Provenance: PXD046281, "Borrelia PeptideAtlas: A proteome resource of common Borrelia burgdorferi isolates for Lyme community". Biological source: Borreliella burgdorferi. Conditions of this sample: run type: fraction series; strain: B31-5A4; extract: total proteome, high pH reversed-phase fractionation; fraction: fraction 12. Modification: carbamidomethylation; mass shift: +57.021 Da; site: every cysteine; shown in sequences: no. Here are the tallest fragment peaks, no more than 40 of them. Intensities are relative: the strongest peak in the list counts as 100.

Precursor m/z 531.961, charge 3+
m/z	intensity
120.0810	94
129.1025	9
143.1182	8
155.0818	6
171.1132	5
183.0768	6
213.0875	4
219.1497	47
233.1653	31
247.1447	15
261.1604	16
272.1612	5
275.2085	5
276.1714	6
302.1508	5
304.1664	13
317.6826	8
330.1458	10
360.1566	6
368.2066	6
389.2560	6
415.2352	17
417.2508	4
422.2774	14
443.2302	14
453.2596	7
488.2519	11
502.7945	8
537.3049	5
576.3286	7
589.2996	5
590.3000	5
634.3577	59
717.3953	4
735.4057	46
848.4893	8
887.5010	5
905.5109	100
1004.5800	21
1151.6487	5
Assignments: 275.21 y2+; 422.28 y3+; 537.30 y4+; 634.36 y5+; 317.68 y5++; 735.41 y6+; 368.21 y6++; 848.49 y7+; 905.51 y8+; 453.26 y8++; 1004.58 y9+; 502.79 y9++; 1151.65 y10+; 576.33 y10++; 183.08 b2+; 330.15 b3+; 443.23 b4+; 590.30 b5+; 129.10 y1-H2O+; 717.40 y6-H2O+; 887.50 y8-H2O+; 155.08 a2+; 302.15 a3+; 415.24 a4+; 143.12 internal-GI-CO; 171.11 internal-GI; 213.09 internal-PD; 219.15 internal-FV-CO; 233.17 internal-FI-CO; 247.14 internal-FV; 261.16 internal-FI; 272.16 internal-GIT; 276.17 internal-FK; 304.17 internal-FVG; 360.16 internal-PDF; 417.25 internal-IFVG; 488.25 internal-PDFK; 120.08 imm. F
Interpretation: [Glu->pyro-Glu]-EAFIFVGITPDFKK, 99%
PTMs: cyclisation to pyroglutamate on the N-terminus | Formula: C79H116N16O19 | Explained intensity: 98% | Bonds covered: 11 of 13 | Precursor neutral mass: 1592.861 Da | Order not fixed by the main ion series: E1-A2